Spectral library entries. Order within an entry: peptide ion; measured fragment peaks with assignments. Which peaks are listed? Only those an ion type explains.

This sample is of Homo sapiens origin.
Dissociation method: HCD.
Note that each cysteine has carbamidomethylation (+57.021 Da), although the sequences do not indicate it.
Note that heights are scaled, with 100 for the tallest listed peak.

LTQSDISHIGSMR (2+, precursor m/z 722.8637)
110.071 11 immonium H
175.118 31 y1
187.143 15 a2
197.129 17 b2-H2O
215.138 22 b2
450.207 83 y4
450.735 20 y8²⁺
563.290 57 y5
607.285 18 y11-NH3²⁺
607.782 19 y11-NH3²⁺ iso1
700.347 24 y6
787.378 100 y7
900.460 50 y8
1015.497 21 y9
1102.512 63 y10
Estimated confidence: almost certain

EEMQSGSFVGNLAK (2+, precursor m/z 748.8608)
120.082 5 immonium F
129.104 8 y1-H2O
130.088 5 y1-NH3
147.114 12 y1
198.089 4 QS-H2O internal
216.100 6 QS internal
218.152 18 y2
231.100 23 a2
241.084 18 b2-H2O
259.095 56 b2
260.109 34 MQ internal
285.158 5 GNL internal
331.237 9 y3
347.141 6 MQS internal
356.196 3 GNLA internal
371.141 4 EMQ-H2O internal
372.126 29 b3-H2O
389.152 13 EMQ internal
390.135 8 b3
445.280 8 y4
485.279 3 y5-NH3
500.186 8 b4-H2O
502.303 56 y5
545.297 14 y11-H2O²⁺
587.218 9 b5-H2O
601.374 24 y6
611.308 4 y12-NH3²⁺
835.475 18 y8
892.497 58 y9
961.521 7 y10-H2O
979.530 100 y10
1089.587 6 y11-H2O
1090.565 24 y11-NH3
1107.590 19 y11
1238.633 13 y12
Estimated confidence: almost certain

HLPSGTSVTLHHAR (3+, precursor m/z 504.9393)
110.072 100 immonium H
175.120 28 y1
223.156 57 a2
246.156 9 y2
251.151 87 b2
260.641 10 y4²⁺
383.215 51 y3
520.274 67 y4
583.308 32 y11²⁺
631.836 32 y12²⁺
632.335 33 y12²⁺ iso1
633.359 43 y5
734.407 62 y6
833.470 14 y7
1165.612 12 y11
Estimated confidence: almost certain